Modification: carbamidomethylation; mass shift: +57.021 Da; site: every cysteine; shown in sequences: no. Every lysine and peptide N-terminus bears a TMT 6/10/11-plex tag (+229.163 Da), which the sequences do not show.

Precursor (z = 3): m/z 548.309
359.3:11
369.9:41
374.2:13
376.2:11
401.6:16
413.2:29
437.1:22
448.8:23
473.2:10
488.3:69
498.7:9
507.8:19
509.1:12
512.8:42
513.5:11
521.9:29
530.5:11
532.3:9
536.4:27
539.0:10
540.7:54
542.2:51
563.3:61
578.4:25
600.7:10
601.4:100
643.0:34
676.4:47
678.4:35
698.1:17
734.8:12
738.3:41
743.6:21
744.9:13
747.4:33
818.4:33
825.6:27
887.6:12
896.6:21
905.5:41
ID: FADLAASHLEAIR
Estimated probability: 50%
Alternatives: FADLAASHLEALR (50%)
Neutral mass: 1641.905 Da
Ion assignments under the best match: 601.4 [y5]; 488.3 [y4]; 563.3 [b3]; 540.7 [y10++]; 676.4 [b4]; 512.8 [b8-H2O++]; 905.5 [b7]; 369.9 [y6++]; 738.3 [y6]; 678.4 [b11++]; 643.0 [b10++]; 747.4 [b5]; 818.4 [b6]; 413.2 [y7++]; 521.9 [b8++]; 825.6 [y7]; 578.4 [b9++]; 448.8 [y8++]; 896.6 [y8]; 734.8 [b12++]; 359.3 [y3]

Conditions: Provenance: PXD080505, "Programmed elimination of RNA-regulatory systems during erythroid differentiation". Species listed for the study: Homo sapiens and Mus musculus. Conditions of this sample: material: sorted blood reticulocytes; method: TMT multiplexed, SPS-MS3 with FAIMS; fraction: BPRP fraction 11. The enzyme used for digestion was trypsin. MS2 fragmentation method: CID. The fragment scans are low resolution (about ±0.5 m/z).